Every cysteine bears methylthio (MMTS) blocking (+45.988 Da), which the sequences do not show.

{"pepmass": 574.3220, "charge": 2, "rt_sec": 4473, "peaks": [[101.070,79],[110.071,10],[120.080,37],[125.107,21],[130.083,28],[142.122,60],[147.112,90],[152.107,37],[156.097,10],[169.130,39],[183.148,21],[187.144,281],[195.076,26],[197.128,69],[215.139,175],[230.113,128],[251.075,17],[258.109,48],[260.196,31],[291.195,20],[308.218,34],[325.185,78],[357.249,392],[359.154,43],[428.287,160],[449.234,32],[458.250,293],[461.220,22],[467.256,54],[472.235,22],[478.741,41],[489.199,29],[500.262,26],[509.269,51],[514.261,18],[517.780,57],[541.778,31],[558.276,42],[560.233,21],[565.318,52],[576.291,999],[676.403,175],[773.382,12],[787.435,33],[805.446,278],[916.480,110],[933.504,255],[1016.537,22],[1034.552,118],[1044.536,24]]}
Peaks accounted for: y1 +K (147.112), y2 +L (260.196), y3 +P (357.249), y4 +A (428.287), y6 +TF (676.403), y7 +E (805.446), y8 +Q (933.504), y8^2+ (467.256), y9 +T (1034.552), y9^2+ (517.780), b2 +LT (215.139), b4 +QE (472.235), y7-H2O (787.435), y8-NH3 (916.480), y8-H2O^2+ (458.250), y9-H2O (1016.537), y9-NH3^2+ (509.269), b2-H2O (197.128), b3-H2O (325.185), b7-H2O (773.382), a2 (187.144), parent-H2O^2+ (565.318), TQ internal (230.113), QE internal (258.109), TQE internal (359.154), imm. Q (101.070), imm. F (120.080)
Plausible peptides:
- LTQETFAPLK - very strong
PTMs: none | Calculated mass: 1146.6285 Da | Precursor mass error: +0.8 ppm | Matched intensity: 66% | Bond coverage: 8 of 9 | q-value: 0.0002 | Observed mass: 1146.629 Da | Stretches of unproven order: T5-F6

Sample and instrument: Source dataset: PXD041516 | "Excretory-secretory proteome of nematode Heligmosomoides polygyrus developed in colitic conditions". organism=Heligmosomoides polygyrus bakeri. Recorded for this sample: material: excretory-secretory products; time: L4 stage (6 days post infection). Proteolysis was carried out with trypsin. Instrument for these spectra: LTQ Orbitrap Elite.